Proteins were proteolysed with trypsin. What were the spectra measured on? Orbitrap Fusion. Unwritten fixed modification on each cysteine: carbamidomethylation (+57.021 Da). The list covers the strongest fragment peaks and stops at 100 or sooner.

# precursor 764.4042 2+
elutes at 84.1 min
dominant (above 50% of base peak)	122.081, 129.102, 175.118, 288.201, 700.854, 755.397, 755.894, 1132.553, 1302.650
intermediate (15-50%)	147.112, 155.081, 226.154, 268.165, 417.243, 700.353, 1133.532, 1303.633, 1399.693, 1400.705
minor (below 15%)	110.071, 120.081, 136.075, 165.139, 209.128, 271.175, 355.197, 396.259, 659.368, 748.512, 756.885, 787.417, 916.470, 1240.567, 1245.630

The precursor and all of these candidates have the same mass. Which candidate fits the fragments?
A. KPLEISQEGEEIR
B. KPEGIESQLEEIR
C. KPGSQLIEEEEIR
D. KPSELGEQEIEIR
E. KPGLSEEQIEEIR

E, i.e. KPGLSEEQIEEIR.

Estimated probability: 0.99
Interpreted peaks:
1302.650 → y11
755.894 → precursor-NH3++
175.118 → y1
1132.553 → y9
755.397 → precursor-H2O++
700.854 → y12++ M+1
288.201 → y2
1400.705 → y12 M+1
1399.693 → y12
700.353 → y12++
155.081 → internal PG
417.243 → y3
226.154 → b2
268.165 → internal PGL
916.470 → y7
1245.630 → y10
396.259 → b4
659.368 → y5
209.128 → b2-NH3
355.197 → internal PGLS
271.175 → y2-NH3